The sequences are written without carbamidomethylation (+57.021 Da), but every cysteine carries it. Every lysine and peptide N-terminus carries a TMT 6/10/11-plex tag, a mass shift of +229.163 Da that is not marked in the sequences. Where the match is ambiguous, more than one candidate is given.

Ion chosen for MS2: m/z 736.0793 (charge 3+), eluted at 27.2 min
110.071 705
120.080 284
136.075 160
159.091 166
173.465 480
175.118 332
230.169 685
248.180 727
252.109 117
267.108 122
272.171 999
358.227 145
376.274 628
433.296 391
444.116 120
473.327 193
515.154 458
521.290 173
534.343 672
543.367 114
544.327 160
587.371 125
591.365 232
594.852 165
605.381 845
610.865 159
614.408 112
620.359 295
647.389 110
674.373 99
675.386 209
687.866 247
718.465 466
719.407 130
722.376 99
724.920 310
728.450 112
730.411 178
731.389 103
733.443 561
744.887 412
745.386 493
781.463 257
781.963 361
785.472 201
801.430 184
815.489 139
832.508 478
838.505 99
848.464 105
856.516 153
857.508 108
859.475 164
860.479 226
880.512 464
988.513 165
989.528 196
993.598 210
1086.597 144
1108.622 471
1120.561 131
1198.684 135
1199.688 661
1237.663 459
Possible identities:
- QYVLFIDEHNLATGK, probability 99%
Monoisotopic mass: 2205.2199 Da | Cleavages seen: 14 of 14 | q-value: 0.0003 | Species: Chaetomium thermophilum | Residues whose order the peaks leave open: none
Fragment ions:
- 376.274: y1
- 433.296: y2
- 534.343: y3
- 605.381: y4
- 718.465: y5
- 832.508: y6
- 358.227: b1
- 521.290: b2
- 620.359: b3
- 733.443: b4
- 880.512: b5
- 993.598: b6
- 1108.622: b7
- 1237.663: b8
- 687.866: b9(2+)
- 744.887: b10(2+)
- 801.430: b11(2+)
- 587.371: y4-18
- 252.109: internal-HN
- 267.108: internal-EH
- 110.071: imm H
- 120.080: imm F
- 136.075: imm Y
- 230.169: intact tag
- 745.386: b10(2+) isotope
Likely also present: TIVAGGGATEMEISAYLHR, 3+, precursor 735.72. Ions: y1 175.118, b3 543.367, b4 614.408, b6 728.450, b7 785.472, y7 859.475, y8 988.513, b10 1086.597

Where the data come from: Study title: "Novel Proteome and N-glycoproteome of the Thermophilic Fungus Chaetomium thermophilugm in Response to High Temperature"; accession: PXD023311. Biological source: Thermochaetoides thermophila. Recorded for this sample: strain: CGMCC 3.17990; material: mycelium; medium: CCM medium; time: 3 days growth; temperature: 30, 50 and 55 °C mixed in one TMT set; fraction: 7. Digestion of the proteins employed trypsin. MS instrument: Q Exactive Plus | fragmentation: HCD.